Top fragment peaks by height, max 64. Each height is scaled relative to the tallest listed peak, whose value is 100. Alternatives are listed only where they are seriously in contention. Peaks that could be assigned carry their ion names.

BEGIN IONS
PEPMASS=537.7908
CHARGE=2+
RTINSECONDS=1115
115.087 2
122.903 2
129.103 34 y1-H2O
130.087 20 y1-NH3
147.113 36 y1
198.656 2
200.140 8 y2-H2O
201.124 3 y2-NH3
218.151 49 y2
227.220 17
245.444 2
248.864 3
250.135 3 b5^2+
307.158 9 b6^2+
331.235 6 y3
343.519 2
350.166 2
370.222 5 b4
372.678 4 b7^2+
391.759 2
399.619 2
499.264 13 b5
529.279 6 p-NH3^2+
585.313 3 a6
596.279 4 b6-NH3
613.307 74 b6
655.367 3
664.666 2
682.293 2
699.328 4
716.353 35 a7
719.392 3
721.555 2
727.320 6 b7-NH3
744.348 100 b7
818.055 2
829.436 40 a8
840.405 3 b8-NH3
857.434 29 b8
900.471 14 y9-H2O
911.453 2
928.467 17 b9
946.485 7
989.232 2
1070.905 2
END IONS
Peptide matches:
- RAAAENMIAK (99%)
Formula: C44H79N15O14S
Mass error: +1.8 ppm
Matched intensity: 89%
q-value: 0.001
From protein: Interferon-inducible double-stranded RNA-dependent protein kinase activator A homolog (prkra, B0V3F8)
Measured neutral mass: 1073.567 Da
Residues whose order the peaks leave open: R1-A4

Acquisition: Derived from Danio rerio. Enzymatic digestion was performed using trypsin. Fragmentation technique: HCD.